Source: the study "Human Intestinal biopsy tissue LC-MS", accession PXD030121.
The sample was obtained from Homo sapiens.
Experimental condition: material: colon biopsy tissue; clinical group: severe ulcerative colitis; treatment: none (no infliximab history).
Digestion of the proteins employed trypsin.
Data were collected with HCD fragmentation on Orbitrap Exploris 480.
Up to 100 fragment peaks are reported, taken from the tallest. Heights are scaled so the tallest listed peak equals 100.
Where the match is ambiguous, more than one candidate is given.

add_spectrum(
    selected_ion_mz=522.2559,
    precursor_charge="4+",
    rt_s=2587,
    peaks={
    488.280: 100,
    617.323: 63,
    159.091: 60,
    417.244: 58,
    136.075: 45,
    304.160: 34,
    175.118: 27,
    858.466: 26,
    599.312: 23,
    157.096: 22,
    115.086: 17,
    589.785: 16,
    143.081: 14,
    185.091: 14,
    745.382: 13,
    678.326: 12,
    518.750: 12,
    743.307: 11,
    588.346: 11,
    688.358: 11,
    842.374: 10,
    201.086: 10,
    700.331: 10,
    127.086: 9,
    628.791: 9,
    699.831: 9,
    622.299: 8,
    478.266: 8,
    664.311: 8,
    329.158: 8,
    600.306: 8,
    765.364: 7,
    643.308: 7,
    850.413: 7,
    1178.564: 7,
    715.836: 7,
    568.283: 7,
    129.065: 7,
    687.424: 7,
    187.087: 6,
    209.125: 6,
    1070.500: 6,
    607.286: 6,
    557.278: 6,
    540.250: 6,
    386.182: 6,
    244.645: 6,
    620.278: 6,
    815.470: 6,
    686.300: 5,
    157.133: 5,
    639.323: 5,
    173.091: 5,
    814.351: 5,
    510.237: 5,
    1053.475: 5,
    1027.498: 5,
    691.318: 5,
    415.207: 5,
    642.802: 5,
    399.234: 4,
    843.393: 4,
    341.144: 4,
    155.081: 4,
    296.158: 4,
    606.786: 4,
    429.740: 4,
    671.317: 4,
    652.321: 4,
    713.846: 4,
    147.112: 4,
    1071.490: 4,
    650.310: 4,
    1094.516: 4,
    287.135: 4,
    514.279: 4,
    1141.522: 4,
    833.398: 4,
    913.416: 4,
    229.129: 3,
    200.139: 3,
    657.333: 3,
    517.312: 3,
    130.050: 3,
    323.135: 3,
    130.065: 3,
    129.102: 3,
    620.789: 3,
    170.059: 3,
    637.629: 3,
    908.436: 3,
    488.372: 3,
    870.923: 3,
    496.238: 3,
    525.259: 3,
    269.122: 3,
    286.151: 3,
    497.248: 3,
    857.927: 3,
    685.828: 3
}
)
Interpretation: ATSSPMLYEVVYEAGALER
Est. probability: 90%
Modifications: none | Mass error: -6.9 ppm | Share of listed intensity explained: 34% | Bonds covered: 7 of 18 | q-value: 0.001 | Protein's organism: Homo sapiens | Precursor neutral mass: 2084.994 Da
Ion assignments: 175.118 -> y(1), 304.160 -> y(2), 417.244 -> y(3), 209.125 -> y(3)^2+, 488.280 -> y(4), 244.645 -> y(4)^2+, 745.382 -> y(7), 908.436 -> y(8), 173.091 -> b(2), 1178.564 -> b(11), 286.151 -> y(2)-H2O, 287.135 -> y(2)-NH3, 399.234 -> y(3)-H2O, 599.312 -> y(6)-NH3, 155.081 -> b(2)-H2O, 136.075 -> imm Y